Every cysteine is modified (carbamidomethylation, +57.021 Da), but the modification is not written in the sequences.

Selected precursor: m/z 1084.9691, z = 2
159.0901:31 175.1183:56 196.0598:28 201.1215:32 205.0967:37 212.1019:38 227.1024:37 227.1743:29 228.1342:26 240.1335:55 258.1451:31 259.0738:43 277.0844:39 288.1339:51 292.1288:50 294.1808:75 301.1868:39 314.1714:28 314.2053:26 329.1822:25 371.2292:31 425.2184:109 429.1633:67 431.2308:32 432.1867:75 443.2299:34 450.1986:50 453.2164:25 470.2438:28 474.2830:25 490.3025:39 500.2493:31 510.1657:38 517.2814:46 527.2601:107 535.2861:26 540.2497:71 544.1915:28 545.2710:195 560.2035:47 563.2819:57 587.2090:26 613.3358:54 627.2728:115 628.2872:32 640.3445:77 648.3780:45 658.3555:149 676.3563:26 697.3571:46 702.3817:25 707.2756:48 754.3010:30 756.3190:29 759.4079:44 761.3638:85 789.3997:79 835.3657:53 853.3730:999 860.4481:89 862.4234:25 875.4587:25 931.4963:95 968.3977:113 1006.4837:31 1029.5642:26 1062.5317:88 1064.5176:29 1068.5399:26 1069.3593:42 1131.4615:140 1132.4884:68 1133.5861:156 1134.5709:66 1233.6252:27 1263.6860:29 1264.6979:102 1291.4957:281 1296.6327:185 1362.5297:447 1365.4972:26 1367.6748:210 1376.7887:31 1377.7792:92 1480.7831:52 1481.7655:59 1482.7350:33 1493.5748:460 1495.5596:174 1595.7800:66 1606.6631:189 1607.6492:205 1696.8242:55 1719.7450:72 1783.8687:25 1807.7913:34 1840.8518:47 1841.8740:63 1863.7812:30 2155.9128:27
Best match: GTFGSLLMACYDPESDMFK
Chance of being right: 99%
Modified residues: only the fixed ones
Elemental formula: C95H141N21O31S3
Monoisotopic mass: 2167.9265 Da
Explained intensity: 56%
Bonds covered: 14 of 18
From protein: Probable DNA ligase (lig, O67398)
Location: 451-469
Protein's organism: Aquifex aeolicus
Precursor neutral mass: 2167.924 Da
Order not fixed by the main ion series: G1-F3, G4-S5, F18-K19
Assignments: y2 +FK (294.1808), y3 +M (425.2184), y4 +D (540.2497), y5 +S (627.2728), y6 +E (756.3190), y7 +P (853.3730), y8 +D (968.3977), y9 +Y (1131.4615), y10 +C (1291.4957), y11 +A (1362.5297), y12 +M (1493.5748), y13 +L (1606.6631), y14 +L (1719.7450), y16 +GS (1863.7812), b5 (450.1986), b6 +L (563.2819), b7 +L (676.3563), y7-H2O (835.3657), b3-H2O (288.1339), b5-H2O (432.1867), b6-H2O (545.2710), b7-H2O (658.3555), b8-H2O (789.3997), b9-H2O (860.4481), a6 (535.2861), int. SL (201.1215), int. FG (205.0967), int. PE (227.1024), int. LL (227.1743), int. GSL-H2O (240.1335), int. GSL (258.1451), int. FGS (292.1288), int. SLL (314.2053), int. GSLL (371.2292), int. DPES (429.1633), int. ACYD (510.1657), int. PESDM (560.2035)

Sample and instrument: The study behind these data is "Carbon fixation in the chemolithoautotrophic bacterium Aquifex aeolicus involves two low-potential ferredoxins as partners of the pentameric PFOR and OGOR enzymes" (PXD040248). The sample comes from Aquifex aeolicus. The sample: strain: VF5; material: cells; medium: SME mineral medium with thiosulfate under H2/CO2; time: late exponential phase; extract: total protein extract (5% SDS), S-Trap digestion. Protein cleavage by trypsin. The fragmentation method was HCD, and the measurements were made on Q Exactive.